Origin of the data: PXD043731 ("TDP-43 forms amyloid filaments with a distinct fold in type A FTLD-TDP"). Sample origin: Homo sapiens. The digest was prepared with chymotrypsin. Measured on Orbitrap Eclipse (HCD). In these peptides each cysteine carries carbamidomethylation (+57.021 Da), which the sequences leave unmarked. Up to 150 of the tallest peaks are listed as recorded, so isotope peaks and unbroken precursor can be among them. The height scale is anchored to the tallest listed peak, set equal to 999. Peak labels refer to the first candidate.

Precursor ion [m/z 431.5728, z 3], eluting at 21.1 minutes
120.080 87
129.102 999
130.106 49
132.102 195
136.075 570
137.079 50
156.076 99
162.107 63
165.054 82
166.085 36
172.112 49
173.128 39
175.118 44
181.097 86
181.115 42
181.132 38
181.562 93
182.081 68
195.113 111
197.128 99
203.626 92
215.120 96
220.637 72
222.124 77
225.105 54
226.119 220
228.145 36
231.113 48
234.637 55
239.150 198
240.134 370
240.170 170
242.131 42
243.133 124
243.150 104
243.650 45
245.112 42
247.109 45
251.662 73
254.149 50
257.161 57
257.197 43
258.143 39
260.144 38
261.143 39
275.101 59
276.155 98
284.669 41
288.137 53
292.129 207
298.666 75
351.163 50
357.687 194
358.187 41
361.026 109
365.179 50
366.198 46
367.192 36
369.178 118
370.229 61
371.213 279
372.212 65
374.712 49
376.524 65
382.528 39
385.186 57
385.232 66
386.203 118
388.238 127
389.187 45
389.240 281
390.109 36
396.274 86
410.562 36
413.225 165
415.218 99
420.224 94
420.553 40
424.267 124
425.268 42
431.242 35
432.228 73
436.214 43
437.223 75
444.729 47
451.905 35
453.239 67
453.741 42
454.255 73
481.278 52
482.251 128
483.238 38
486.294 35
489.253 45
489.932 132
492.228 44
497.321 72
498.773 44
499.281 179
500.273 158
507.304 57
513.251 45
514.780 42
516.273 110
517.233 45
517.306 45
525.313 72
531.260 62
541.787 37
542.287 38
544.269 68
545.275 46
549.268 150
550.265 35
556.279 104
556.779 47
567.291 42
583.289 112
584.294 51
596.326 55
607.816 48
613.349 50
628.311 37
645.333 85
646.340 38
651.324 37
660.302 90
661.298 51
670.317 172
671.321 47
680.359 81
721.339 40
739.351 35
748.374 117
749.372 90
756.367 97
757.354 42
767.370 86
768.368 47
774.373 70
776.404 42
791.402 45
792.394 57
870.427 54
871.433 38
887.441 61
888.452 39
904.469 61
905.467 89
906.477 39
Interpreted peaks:
ion	m/z
b2++	129.10
y1	132.10
Y immonium	136.08
Y immonium M+1	137.08
b4-NH3++	234.64
b2-NH3	240.17
y2-H2O	243.13
b4++	243.15
b4++ M+1	243.65
b2	257.20
y2	261.14
b5-NH3++	298.67
b3-H2O	370.23
b3-NH3	371.21
b3-NH3 M+1	372.21
internal-QKE	386.20
b3	388.24
y3	389.24
internal-YQK	420.22
y7-NH3++	444.73
y7++	453.24
y7++ M+1	453.74
y4-H2O	499.28
y4-NH3	500.27
internal-YQKE	549.27
b5-NH3	596.33
b5	613.35
internal-PQYQK	645.33
internal-PQYQK M+1	646.34
y5	680.36
internal-PQYQKE	774.37
b6	776.40
y6-NH3	791.40
b7-NH3	887.44
b7	904.47
y7	905.47
y7 M+1	906.48
Candidate peptides:
* KKMPQYQKEL | secure
PTMs: none; Theoretical neutral mass: 1291.6958 Da; Matched intensity: 38%; Bond coverage: 8 of 9; Neutral mass: 1291.697 Da; Order not shown by the fragments: none